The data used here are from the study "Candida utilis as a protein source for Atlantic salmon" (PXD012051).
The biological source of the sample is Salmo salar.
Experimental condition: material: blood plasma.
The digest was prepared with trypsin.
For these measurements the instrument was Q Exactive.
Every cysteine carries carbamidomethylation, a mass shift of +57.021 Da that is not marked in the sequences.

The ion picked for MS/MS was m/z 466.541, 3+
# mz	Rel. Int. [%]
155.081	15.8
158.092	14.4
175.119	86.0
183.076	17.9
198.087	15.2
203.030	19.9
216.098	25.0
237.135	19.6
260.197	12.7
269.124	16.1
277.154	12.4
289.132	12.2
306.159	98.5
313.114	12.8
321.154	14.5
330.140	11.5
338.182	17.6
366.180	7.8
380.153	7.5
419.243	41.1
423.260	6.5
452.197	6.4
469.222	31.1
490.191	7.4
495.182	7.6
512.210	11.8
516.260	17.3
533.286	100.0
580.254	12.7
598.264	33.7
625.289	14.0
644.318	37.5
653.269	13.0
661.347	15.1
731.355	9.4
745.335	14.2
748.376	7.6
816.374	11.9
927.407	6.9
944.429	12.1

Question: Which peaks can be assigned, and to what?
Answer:
* 175.119 = y1
* 338.182 = y2
* 469.222 = y3
* 598.264 = y4
* 745.335 = y5
* 816.374 = y6
* 944.429 = y7
* 158.092 = y1-NH3
* 321.154 = y2-NH3
* 452.197 = y3-NH3
* 580.254 = y4-H2O
* 927.407 = y7-NH3
* 289.132 = a3

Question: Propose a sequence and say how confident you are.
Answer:
1. GCVHQAFEMYR (99%)